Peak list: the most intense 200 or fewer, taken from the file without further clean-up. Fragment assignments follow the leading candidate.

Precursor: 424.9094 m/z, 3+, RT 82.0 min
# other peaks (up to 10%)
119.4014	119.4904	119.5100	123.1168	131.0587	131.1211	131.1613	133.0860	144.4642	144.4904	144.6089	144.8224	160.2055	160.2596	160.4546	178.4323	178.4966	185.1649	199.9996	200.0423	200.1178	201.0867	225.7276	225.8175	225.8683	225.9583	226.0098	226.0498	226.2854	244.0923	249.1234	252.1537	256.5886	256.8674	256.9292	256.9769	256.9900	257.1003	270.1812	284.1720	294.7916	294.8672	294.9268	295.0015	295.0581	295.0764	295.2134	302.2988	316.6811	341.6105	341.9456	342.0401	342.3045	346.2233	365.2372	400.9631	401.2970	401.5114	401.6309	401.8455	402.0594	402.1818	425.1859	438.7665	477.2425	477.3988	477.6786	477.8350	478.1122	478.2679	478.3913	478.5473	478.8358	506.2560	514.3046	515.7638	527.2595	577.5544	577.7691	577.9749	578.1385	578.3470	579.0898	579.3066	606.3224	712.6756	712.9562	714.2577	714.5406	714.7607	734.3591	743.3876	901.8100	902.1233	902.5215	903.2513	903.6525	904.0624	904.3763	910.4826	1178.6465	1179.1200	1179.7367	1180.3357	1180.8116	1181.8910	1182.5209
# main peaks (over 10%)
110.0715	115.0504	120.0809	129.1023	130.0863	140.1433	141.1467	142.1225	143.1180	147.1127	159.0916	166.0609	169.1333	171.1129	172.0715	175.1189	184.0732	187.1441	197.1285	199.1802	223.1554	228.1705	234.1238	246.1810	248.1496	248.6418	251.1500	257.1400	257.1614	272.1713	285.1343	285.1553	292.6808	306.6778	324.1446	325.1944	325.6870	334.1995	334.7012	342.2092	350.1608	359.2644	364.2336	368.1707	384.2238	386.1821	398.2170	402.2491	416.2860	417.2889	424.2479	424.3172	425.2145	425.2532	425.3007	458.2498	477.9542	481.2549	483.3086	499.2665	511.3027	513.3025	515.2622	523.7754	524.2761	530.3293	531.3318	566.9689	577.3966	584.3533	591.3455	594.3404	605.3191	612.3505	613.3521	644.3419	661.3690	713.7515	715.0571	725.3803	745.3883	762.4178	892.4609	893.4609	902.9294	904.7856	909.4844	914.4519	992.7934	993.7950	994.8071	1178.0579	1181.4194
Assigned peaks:
110.07: immonium H
120.08: immonium F
129.10: y1-H2O
130.09: y1-NH3
143.12: internal-GL-CO
147.11: y1
171.11: internal-GL
172.07: internal-NG
199.18: a2
223.16: internal-LH-CO
228.17: y2-H2O
246.18: y2
249.12: internal-FT
251.15: internal-LH
252.15: internal-LH isotope
257.14: internal-HF-CO
270.18: internal-GLV
285.13: internal-HF
285.16: internal-NGL
306.68: b5(2+)
346.22: b3-H2O
359.26: y3
364.23: b3
365.24: b3 isotope
368.17: internal-HFT-H2O
384.22: internal-NGLV
386.18: internal-HFT
398.22: internal-LHF
416.29: y4
417.29: y4 isotope
483.31: a4
499.27: internal-LHFT
511.30: b4
513.30: y5-NH3
514.30: y5-NH3 isotope
515.26: y9-NH3(2+)
515.76: y9-NH3(2+) isotope
523.78: y9(2+)
524.28: y9(2+) isotope
530.33: y5
531.33: y5 isotope
584.35: a5
594.34: b5-H2O
612.35: b5
613.35: b5 isotope
644.34: y6-NH3
661.37: y6
725.38: b6-H2O
743.39: b6
745.39: y7-NH3
762.42: y7
892.46: y8-NH3
893.46: y8-NH3 isotope
909.48: y8
910.48: y8 isotope
914.45: b8
Interpretation: LLHFTMNGLVK, near certain
Molecular formula: C59H97N15O14S; Theoretical neutral mass: 1271.7060 Da; Error: +0.3 ppm; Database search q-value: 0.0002; Source protein: Nuclear export receptor crm1 (A0A0F7SET8); Protein positions: 951-961; Taxon: Phaffia rhodozyma; Neutral mass: 1271.706 Da; Stretches of unproven order: none

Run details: This sample is of Phaffia rhodozyma origin. Sample conditions: strain: CBS 6938; material: cells; time: 12 h culture; extract: K-ε-GG ubiquitin remnant peptide enrichment. The proteins had been digested by trypsin. Acquisition details: instrument Q Exactive HF-X, fragmentation HCD.